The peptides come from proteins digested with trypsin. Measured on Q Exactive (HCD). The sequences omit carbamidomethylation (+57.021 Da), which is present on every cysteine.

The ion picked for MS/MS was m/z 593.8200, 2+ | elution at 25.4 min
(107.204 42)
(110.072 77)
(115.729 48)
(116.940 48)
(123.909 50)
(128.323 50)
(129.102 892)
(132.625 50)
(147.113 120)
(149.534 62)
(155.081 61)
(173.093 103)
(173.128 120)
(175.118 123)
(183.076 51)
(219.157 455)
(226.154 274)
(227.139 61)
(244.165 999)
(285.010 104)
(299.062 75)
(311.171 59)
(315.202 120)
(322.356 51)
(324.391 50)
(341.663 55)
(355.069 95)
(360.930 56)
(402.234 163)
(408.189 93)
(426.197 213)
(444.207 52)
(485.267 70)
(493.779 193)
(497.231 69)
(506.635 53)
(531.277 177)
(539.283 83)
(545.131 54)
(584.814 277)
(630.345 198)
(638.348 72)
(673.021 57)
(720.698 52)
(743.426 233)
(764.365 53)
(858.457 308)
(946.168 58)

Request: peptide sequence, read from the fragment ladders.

The precursor sits at m/z 593.8200 with charge 2+, so the neutral mass is 1185.625 Da.

y series, read from the C-terminus, beginning at water plus a proton (19.018):
y1 147.113: +128.095 = K
y2 244.165: +97.052 = P
y3 315.202: +71.037 = A
y4 402.234: +87.032 = S
y5 531.277: +129.043 = E
y6 630.345: +99.068 = V
y7 743.426: +113.081 = L/I
y8 858.457: +115.031 = D
Intact peptide (MH+) less the final y ion: 328.18 = a stretch of undetermined residues

The steps fix [328.18 Da]DLVESAPK, where a mass stands for residues that they leave open. L = Leu or Ile.

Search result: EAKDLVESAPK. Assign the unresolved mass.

328.18 Da is EAK, whose residues add up to 328.175.
Calculated mass 1185.624 Da; observed 1185.625 Da.

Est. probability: 99%
Labelled peaks:
y(1)-H2O+ 129.102
y(1)+ 147.113
a(2)+ 173.093
b(2)-H2O+ 183.076
y(2)-H2O+ 226.154
y(2)-NH3+ 227.139
y(2)+ 244.165
b(3)-H2O+ 311.171
y(3)+ 315.202
y(4)+ 402.234
b(4)-H2O+ 426.197
b(4)+ 444.207
y(9)-NH3++ 485.267
y(9)++ 493.779
y(5)+ 531.277
b(5)-H2O+ 539.283
prec-H2O++ 584.814
y(6)+ 630.345
b(6)-H2O+ 638.348
y(7)+ 743.426
y(8)+ 858.457